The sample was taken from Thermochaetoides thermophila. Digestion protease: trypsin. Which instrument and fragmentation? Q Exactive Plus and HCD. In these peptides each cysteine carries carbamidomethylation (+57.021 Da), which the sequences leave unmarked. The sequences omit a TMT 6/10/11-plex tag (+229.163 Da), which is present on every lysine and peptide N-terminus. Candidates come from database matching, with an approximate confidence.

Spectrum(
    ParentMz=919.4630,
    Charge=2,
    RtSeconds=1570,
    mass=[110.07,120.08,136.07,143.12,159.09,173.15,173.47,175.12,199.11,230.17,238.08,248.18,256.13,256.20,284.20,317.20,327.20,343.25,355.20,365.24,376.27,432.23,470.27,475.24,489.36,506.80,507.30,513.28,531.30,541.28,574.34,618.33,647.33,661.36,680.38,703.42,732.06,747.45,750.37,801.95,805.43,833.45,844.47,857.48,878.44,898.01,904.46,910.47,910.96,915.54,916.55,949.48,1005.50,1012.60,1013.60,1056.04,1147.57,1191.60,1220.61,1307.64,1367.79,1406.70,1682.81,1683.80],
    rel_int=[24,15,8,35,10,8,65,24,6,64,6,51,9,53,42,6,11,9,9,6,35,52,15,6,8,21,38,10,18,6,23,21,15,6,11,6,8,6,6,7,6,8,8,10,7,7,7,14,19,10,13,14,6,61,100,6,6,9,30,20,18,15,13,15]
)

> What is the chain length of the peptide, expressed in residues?
Residue count: 15.

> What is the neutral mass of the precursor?
1836.911 Da = 2 × (m/z − 1.00728).

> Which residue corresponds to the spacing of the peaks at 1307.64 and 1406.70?
The distance between the peaks is 99.06, which fits the residue mass of valine (V), 99.07.

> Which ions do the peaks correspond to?
136.07 [Y immonium], 175.12 [y1], 230.17 [intact tag], 317.20 [b1], 432.23 [b2], 513.28 [b3-H2O], 531.30 [b3], 618.33 [b4], 647.33 [y6], 878.44 [b6], 910.47 [precursor-H2O 2+], 910.96 [precursor-NH3 2+], 949.48 [b7], 1191.60 [b9], 1220.61 [y11], 1307.64 [y12], 1406.70 [y13]

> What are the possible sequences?
SDVSPYALEMGLGNR [probable]

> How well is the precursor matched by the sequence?
Compared with the calculated m/z (919.4694), the error amounts to -7.0 ppm.

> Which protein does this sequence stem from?
Transmembrane protein (CTHT_0012080, G0S123, Chaetomium thermophilum), residues 352 to 366.